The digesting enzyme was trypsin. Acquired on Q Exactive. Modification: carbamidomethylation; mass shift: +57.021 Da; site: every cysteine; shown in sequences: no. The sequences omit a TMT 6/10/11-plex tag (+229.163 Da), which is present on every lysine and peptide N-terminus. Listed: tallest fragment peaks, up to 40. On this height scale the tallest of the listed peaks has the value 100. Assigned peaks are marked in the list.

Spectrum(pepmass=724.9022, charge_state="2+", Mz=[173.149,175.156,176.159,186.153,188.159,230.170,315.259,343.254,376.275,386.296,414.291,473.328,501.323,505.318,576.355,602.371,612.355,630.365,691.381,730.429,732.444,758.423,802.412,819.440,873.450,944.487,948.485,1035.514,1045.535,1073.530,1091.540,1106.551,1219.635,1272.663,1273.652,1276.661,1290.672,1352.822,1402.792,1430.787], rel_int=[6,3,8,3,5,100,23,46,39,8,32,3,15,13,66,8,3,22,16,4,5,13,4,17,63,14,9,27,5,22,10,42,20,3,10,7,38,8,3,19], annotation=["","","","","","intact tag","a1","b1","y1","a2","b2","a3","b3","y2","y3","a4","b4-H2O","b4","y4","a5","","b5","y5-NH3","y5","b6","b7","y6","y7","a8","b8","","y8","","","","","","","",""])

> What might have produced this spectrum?
LASEQDAEK (prob. 99%)

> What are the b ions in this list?
b1, b2, b3, b4, b5, b6, b7 and b8.

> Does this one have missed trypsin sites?
None.

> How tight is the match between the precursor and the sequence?
Error in ppm: -1.8 (calculated m/z 724.9035).

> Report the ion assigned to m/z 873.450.
At m/z 873.450: b6, corresponding to the first 6 residues (LASEQD), charge 1+.